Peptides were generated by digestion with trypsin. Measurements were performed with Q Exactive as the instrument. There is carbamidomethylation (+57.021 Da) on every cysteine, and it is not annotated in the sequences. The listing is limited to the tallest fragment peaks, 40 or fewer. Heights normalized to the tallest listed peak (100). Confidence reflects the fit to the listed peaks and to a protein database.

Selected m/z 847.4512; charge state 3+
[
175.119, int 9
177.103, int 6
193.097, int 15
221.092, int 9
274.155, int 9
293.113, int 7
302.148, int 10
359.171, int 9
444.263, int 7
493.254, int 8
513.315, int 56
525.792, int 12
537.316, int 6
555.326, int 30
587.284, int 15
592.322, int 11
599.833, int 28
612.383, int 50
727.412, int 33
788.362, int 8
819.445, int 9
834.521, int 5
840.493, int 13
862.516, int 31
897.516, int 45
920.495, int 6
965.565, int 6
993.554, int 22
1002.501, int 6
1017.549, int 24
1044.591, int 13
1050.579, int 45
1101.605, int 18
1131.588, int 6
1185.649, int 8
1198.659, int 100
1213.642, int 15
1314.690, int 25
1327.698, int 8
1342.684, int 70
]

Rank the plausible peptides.
RPSLTPPLMGYEPGFGLDVPQLR - confident, 99%

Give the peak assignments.
175.12 [y1] | 193.10 [int. GY-CO] | 221.09 [int. GY] | 293.11 [int. YE] | 302.15 [int. PGF] | 359.17 [int. PGFG] | 513.32 [y4] | 525.79 [b10 2+] | 537.32 [b5-H2O] | 555.33 [b5] | 587.28 [int. PGFGLD] | 599.83 [y11 2+] | 612.38 [y5] | 727.41 [y6] | 834.52 [a8] | 840.49 [y7] | 862.52 [b8] | 897.52 [y8] | 965.57 [a9] | 993.55 [b9] | 1044.59 [y9] | 1050.58 [b10] | 1101.61 [y10] | 1185.65 [a11] | 1198.66 [y11] | 1213.64 [b11] | 1314.69 [a12] | 1327.70 [y12] | 1342.68 [b12]
Further peaks fit a co-eluting peptide: TNDSGVNQYGLRPVNSYDYLNPTNLVNFGR (4+, m/z 847.67): 493.25 [y4] | 592.32 [y5] | 819.45 [y7] | 920.50 [y8] | 1017.55 [y9] | 1131.59 [y10]